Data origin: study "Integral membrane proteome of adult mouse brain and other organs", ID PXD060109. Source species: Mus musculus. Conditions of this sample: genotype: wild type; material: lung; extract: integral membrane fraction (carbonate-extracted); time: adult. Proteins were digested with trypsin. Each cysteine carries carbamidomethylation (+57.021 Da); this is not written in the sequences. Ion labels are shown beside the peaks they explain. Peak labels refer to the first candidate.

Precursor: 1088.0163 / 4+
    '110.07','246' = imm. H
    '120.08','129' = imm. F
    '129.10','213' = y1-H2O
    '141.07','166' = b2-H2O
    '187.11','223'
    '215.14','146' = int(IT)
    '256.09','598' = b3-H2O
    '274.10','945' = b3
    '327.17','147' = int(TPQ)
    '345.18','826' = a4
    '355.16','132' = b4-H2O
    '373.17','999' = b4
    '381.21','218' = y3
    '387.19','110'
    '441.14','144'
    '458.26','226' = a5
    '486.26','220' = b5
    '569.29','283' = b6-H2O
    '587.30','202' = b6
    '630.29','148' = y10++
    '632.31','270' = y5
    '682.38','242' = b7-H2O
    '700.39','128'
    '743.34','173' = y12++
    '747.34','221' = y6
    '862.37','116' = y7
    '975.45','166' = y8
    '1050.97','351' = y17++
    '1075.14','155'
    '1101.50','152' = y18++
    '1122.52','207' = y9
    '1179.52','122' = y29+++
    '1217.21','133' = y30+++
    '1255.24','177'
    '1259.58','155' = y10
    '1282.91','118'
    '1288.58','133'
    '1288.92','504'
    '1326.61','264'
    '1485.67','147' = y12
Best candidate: GTDVITLLNTVHYDSDQFKTPQEFNPEHFLDDNHSFK (90%)
Mods: none; Chemical formula: C195H282N50O64; Intensity explained: 81%; Backbone bonds with an ion: 16 of 36; Protein match: Cytochrome P450 2F2 (Cyp2f2, P33267); Location: 385-421; Taxon: Mus musculus; Order taken from the database: G1-D3, N9-K19, P21-N25, P26-E27, N33-H34, S35-K37